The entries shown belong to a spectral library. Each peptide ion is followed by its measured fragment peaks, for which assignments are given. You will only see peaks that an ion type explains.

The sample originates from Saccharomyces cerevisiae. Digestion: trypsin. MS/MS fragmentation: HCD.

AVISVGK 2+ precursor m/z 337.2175
m_z 101.1091 rel_int 14 ann immonium K
m_z 129.1028 rel_int 61 ann y1-H2O+
m_z 130.0875 rel_int 36 ann y1-NH3+
m_z 143.1183 rel_int 100 ann a2+
m_z 147.1138 rel_int 55 ann y1+
m_z 171.1134 rel_int 22 ann b2+
m_z 204.1356 rel_int 36 ann y2+
m_z 303.2053 rel_int 13 ann y3+
m_z 390.2384 rel_int 28 ann y4+
m_z 503.3239 rel_int 29 ann y5+
Certainty: near certain, 99%